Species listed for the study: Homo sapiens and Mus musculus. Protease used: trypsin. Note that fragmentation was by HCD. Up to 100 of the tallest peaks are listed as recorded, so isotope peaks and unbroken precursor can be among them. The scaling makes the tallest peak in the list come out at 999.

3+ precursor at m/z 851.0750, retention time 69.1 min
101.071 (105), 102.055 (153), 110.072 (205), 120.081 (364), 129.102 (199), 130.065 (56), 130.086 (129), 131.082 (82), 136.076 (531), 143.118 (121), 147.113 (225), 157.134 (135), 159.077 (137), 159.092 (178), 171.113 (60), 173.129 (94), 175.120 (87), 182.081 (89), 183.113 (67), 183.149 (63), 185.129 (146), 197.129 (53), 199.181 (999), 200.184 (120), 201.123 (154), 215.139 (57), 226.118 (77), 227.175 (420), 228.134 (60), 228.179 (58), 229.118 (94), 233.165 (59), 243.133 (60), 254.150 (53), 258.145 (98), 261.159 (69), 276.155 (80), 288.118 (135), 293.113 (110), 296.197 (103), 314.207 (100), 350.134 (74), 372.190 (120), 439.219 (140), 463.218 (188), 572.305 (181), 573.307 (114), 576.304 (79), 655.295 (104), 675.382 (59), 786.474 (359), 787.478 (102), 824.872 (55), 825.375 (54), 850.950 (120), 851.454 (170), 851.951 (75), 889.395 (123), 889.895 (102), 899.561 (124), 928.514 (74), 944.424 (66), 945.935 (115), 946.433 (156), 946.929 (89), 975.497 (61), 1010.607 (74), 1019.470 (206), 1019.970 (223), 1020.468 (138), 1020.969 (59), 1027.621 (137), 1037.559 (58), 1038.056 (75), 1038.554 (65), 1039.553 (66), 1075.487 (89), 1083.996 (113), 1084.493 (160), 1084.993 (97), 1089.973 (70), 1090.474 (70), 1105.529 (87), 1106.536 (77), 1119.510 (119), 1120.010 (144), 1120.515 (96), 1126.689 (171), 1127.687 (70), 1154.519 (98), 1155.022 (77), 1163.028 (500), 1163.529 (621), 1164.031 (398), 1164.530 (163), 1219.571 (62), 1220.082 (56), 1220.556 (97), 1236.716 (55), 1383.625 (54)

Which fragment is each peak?
imm Q at 101.071, imm E at 102.055, imm H at 110.072, imm F at 120.081, y1-H2O at 129.102, y1-NH3 at 130.086, internal SA-CO at 131.082, imm Y at 136.076, y1 at 147.113, internal SA at 159.077, internal LS-CO at 173.129, internal LS-H2O at 183.113, a2 at 199.181, a2 isotope at 200.184, internal LS at 201.123, internal LE-CO at 215.139, b2 at 227.175, b2 isotope at 228.179, internal FL-CO at 233.165, internal LE at 243.133, y2-H2O at 258.145, internal FL at 261.159, y2 at 276.155, internal SAE at 288.118, internal EY at 293.113, b3-H2O at 296.197, b3 at 314.207, y3 at 439.219, y5 at 655.295, y12++ at 824.872, y12++ isotope at 825.375, y13++ at 889.395, y13++ isotope at 889.895, y14++ at 945.935, y14++ isotope at 946.433, y14++ 2nd isotope at 946.929, y15++ at 1019.470, y15++ isotope at 1019.970, y15++ 2nd isotope at 1020.468, y15++ 3rd isotope at 1020.969, y16-NH3++ at 1075.487, y16++ at 1083.996, y16++ isotope at 1084.493, y16++ 2nd isotope at 1084.993, y8 at 1105.529, y8 isotope at 1106.536, y17++ at 1119.510, y17++ isotope at 1120.010, y17++ 2nd isotope at 1120.515, y18-NH3++ at 1154.519, y18-NH3++ isotope at 1155.022, y18++ at 1163.028, y18++ isotope at 1163.529, y18++ 2nd isotope at 1164.031, y18++ 3rd isotope at 1164.530, y19++ at 1219.571, y19++ isotope at 1220.082, y9 at 1220.556, y10 at 1383.625

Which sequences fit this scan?
LLSAEFLEQHYDRFFSEYEK, almost certain

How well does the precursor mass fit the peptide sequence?
Calculated m/z 851.0762 implies an error of -1.4 ppm.

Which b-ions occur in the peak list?
b2 and b3.

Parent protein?
Calcium-binding protein 39 (CAB39, Q9Y376, Homo sapiens), residues 197 to 216 (other genes whose proteins hold it: 1).